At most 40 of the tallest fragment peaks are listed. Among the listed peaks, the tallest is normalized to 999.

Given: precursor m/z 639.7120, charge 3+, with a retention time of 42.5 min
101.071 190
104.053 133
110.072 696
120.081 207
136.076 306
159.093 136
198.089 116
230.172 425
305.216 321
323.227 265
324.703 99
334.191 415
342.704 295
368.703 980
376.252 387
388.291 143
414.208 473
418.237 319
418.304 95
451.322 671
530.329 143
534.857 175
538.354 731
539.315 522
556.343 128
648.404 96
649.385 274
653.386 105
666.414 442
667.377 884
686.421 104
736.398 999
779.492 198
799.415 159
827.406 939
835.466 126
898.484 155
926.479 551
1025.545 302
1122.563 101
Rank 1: [TMTpro]-AYQC[Carbamidomethyl]VVLLQSK[TMTpro]
Reliability: 99%
PTMs: a TMTpro tag on the N-terminus, carbamidomethylation on C4 and a TMTpro tag on K11
Formula: C74[13C]14H147N17[15N]4O23S
Calculated monoisotopic mass: 1916.1050 Da
Mass error: +4.8 ppm
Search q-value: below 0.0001
Protein match: Arginine--tRNA ligase, cytoplasmic (Rars1, Q9D0I9)
Position in protein: 290-300
Taxon: Mus musculus
Measured neutral mass: 1916.114 Da
Interpreted peaks: 101.07 imm(Q) | 136.08 imm(Y) | 305.22 cleaved tag | 324.70 y3-H2O++ | 376.25 b1 | 451.32 y1 | 538.35 y2 | 539.32 b2 | 648.40 y3-H2O | 649.39 y3-NH3 | 666.41 y3 | 667.38 b3 | 779.49 y4 | 799.42 a4 | 827.41 b4 | 898.48 a5 | 926.48 b5 | 1025.55 b6

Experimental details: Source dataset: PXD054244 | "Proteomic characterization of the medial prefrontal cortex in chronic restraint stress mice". The biological source of the sample is Mus musculus. Recorded for this sample: material: medial prefrontal cortex. Enzymatic digestion was performed using trypsin. The instrument used was Orbitrap Fusion Lumos.